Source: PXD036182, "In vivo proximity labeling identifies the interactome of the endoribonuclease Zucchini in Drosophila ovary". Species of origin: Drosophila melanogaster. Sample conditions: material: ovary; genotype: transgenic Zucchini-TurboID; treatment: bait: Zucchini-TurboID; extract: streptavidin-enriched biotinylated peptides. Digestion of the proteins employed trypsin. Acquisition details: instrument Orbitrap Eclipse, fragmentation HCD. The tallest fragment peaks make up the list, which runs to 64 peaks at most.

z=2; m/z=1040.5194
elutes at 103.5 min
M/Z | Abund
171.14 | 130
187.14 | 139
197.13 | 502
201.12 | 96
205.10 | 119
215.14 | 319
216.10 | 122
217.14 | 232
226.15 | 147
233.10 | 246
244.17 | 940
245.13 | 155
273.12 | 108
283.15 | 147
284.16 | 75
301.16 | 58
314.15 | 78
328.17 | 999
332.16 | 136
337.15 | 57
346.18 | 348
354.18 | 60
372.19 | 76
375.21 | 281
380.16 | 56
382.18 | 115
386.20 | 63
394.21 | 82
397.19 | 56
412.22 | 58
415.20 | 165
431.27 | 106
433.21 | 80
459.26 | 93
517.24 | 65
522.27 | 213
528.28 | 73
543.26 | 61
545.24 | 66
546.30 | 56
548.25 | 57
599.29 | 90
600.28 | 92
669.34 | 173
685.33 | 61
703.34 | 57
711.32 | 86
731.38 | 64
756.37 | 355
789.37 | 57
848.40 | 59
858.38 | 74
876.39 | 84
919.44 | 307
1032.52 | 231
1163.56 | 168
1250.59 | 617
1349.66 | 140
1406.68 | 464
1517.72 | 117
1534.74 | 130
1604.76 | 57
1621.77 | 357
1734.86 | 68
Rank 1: ITMLSQGVSMLYSFFMPK
ID confidence: 99%
Lower-ranked matches: none
Modified residues: none; Chemical formula: C96H150N20O25S3; Monoisotopic mass: 2079.0243 Da; Intensity explained: 84%; Bonds covered: 15 of 17; Protein's organism: Drosophila melanogaster; Order not shown by the fragments: I1-T2, P17-K18
Peak identities: 187.14 a(2), 197.13 b(2)-H2O, 201.12 internal LS, 205.10 internal TM-CO, 215.14 b(2), 216.10 internal SQ, 217.14 internal ML-CO, 226.15 y(2)-H2O, 233.10 internal TM, 244.17 y(2), 245.13 internal ML, 273.12 internal SQG, 314.15 internal MLS-H2O, 328.17 b(3)-H2O, 332.16 internal MLS, 346.18 b(3), 372.19 internal SQGV, 375.21 y(3), 382.18 internal SFF, 386.20 internal LSQG, 431.27 a(4), 433.21 internal TMLS, 459.26 b(4), 522.27 y(4), 528.28 b(5)-H2O, 545.24 internal YSFF, 546.30 b(5), 669.34 y(5), 731.38 b(7), 756.37 y(6), 919.44 y(7), 1032.52 y(8), 1163.56 y(9), 1250.59 y(10), 1349.66 y(11), 1406.68 y(12), 1517.72 y(13)-NH3, 1534.74 y(13), 1604.76 y(14)-NH3, 1621.77 y(14), 1734.86 y(15)